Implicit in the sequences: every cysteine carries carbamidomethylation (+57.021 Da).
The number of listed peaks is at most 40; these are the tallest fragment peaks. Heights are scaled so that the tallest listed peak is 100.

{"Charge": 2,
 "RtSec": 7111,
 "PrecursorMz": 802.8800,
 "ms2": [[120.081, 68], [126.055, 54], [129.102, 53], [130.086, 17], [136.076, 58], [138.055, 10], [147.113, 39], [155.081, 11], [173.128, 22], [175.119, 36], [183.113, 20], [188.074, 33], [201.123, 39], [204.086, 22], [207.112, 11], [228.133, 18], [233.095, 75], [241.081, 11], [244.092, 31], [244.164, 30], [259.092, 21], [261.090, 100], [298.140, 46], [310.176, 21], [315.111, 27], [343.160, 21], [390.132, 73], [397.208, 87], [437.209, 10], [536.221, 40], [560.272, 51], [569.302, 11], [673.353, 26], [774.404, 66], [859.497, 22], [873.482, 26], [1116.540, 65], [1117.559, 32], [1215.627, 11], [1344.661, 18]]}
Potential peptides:
  MEEVDQVTLYSYK	near certain, 99%
Elemental formula: C71H109N15O25S
Monoisotopic mass: 1603.7440 Da
Precursor mass error: +0.9 ppm
Bond coverage: 8 of 12
Organism: Homo sapiens
Fragment assignments:
| m/z | ion |
|---|---|
| 129.10 | y1-H2O |
| 130.09 | y1-NH3 |
| 136.08 | immonium Y |
| 147.11 | y1 |
| 173.13 | internal VT-CO |
| 183.11 | internal VT-H2O |
| 201.12 | internal VT |
| 228.13 | internal QV |
| 233.10 | a2 |
| 241.08 | internal EE-H2O |
| 244.09 | internal DQ |
| 259.09 | internal EE |
| 261.09 | b2 |
| 310.18 | y2 |
| 343.16 | internal VDQ |
| 390.13 | b3 |
| 397.21 | y3 |
| 560.27 | y4 |
| 673.35 | y5 |
| 774.40 | y6 |
| 1215.63 | y10 |
| 1344.66 | y11 |

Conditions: Taxonomy: Homo sapiens. Conditions of this sample: material: colon mucosa biopsy (sigmoid); clinical group: ulcerative colitis (non-inflamed tissue); method: nanoLC C18, Q Exactive Plus, positive DDA, label-free. Peptides were fragmented with HCD.